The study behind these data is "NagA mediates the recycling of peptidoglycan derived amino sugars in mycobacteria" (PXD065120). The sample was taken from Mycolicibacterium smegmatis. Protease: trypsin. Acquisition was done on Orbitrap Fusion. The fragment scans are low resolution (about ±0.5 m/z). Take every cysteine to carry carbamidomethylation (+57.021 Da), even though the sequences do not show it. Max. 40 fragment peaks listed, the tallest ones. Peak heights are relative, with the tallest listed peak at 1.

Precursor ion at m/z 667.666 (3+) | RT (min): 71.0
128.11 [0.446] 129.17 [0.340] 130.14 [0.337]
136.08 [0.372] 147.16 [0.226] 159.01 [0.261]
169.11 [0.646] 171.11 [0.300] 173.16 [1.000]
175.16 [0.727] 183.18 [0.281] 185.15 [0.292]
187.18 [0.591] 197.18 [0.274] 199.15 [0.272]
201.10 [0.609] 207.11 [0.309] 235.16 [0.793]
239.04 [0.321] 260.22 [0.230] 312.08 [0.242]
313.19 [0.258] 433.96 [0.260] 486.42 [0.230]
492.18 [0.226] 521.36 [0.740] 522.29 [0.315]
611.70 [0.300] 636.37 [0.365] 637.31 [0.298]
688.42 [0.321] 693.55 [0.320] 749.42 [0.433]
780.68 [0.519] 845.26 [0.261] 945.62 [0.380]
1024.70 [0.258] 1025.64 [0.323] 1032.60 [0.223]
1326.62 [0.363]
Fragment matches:
  173.16 a2
  521.36 y4
  175.16 y1
  201.10 b2
  780.68 y13²⁺
  749.42 y6
  636.37 y5
  522.29 y4 M+1
  183.18 b2-H2O
Interpretation: VTIGAPHENDAFLDFAQR (90%)
Modified residues: none
Explained intensity: 33%
Backbone bonds with an ion: 6 of 17
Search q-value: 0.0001
Taxon: Mycolicibacterium smegmatis